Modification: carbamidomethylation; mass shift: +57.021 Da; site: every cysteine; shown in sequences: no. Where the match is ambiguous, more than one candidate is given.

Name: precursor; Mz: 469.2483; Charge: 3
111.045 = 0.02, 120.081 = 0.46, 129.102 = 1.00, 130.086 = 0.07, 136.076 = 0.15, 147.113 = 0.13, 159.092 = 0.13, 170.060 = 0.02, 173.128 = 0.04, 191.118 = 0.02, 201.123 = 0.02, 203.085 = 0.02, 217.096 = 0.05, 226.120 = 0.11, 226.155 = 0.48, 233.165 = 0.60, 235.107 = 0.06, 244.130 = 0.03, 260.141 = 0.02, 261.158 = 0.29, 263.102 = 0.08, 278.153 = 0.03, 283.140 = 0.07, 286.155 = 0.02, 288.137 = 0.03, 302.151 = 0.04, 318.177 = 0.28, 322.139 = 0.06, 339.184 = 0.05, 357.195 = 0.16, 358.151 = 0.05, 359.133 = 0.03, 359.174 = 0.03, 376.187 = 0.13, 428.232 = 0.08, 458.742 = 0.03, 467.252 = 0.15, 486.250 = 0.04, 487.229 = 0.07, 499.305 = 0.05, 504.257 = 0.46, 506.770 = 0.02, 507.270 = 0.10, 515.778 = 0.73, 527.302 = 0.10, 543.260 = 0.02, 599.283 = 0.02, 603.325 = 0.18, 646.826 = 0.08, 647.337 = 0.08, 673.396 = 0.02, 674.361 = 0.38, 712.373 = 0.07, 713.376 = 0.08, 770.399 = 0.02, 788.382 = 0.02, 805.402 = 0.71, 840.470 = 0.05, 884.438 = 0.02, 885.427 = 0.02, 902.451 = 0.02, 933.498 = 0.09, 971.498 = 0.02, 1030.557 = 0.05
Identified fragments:
- 120.081: imm F
- 129.102: y(1)-H2O
- 130.086: y(1)-NH3
- 147.113: y(1)
- 159.092: imm W
- 203.085: int(MA)
- 217.096: int(FS-H2O)
- 235.107: int(FS)
- 244.130: y(2)-NH3
- 260.141: int(KM)
- 261.158: y(2)
- 286.155: int(VW)
- 302.151: int(MAV)
- 318.177: y(3)
- 357.195: int(AVW)
- 358.151: int(WGN)
- 458.742: y(8)-NH3(2+)
- 467.252: y(8)(2+)
- 487.229: y(4)-NH3
- 504.257: y(4)
- 603.325: y(5)
- 674.361: y(6)
- 788.382: y(7)-NH3
- 805.402: y(7)
- 933.498: y(8)
First choice: (ac)-PVFSKMAVWGNK
How sure: 0.99
Not ruled out: none in contention
Modified residues: acetylation on the N-terminus
Chemical formula: C66H100N16O16S
Precursor error: +0.5 ppm
Share of listed intensity explained: 57%
Backbone bonds with an ion: 8 of 11
Protein: Glutathione S-transferase Mu 1 (GSTM1, P09488)
Location: 207-218
Precursor neutral mass: 1404.723 Da
Residues whose order the peaks leave open: P1-S4

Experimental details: The sample was taken from Homo sapiens. The protease here was trypsin. Precursor fragmentation: HCD.